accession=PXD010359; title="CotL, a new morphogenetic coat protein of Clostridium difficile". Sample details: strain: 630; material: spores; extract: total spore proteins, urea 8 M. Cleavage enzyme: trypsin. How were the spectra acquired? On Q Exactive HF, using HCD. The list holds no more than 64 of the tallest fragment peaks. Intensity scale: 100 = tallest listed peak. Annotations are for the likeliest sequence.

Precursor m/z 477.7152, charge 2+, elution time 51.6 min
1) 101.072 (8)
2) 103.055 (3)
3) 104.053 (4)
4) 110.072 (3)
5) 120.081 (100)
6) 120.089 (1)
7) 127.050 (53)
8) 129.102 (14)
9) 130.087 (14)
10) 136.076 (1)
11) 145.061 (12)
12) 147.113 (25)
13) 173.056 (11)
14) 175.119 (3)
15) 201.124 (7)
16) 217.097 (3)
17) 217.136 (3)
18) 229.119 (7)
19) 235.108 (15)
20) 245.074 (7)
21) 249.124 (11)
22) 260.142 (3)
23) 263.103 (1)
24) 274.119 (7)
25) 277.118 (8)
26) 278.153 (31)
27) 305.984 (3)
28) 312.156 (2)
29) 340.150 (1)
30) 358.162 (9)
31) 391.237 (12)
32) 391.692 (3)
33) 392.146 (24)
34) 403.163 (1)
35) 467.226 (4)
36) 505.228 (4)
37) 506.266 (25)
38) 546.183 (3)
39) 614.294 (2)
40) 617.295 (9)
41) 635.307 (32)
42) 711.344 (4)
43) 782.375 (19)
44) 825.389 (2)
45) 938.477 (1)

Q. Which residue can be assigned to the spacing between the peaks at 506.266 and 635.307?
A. Delta = 129.041; match: glutamate (E) (residue mass 129.043).

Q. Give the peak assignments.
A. 104.053 [imm. M] | 120.081 [imm. F] | 129.102 [y1-H2O] | 130.087 [y1-NH3] | 145.061 [a2] | 147.113 [y1] | 173.056 [b2] | 235.108 [internal DF-CO] | 249.124 [internal FE-CO] | 260.142 [y2-H2O] | 263.103 [internal DF] | 277.118 [internal FE] | 278.153 [y2] | 340.150 [internal EDI-H2O] | 358.162 [internal EDI] | 391.237 [y3] | 391.692 [y6 2+] | 392.146 [internal DFE] | 505.228 [internal FEDI] | 506.266 [y4] | 546.183 [b5-H2O] | 617.295 [y5-H2O] | 635.307 [y5] | 782.375 [y6]

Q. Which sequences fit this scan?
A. GDFEDIMK - firm
Looks chimeric with: LDQHLNPFYER/3 at m/z 477.90, with 175.119 [y1] | 229.119 [b2] | 467.226 [y3] | 614.294 [y4] | 711.344 [y5] | 825.389 [y6] | 938.477 [y7]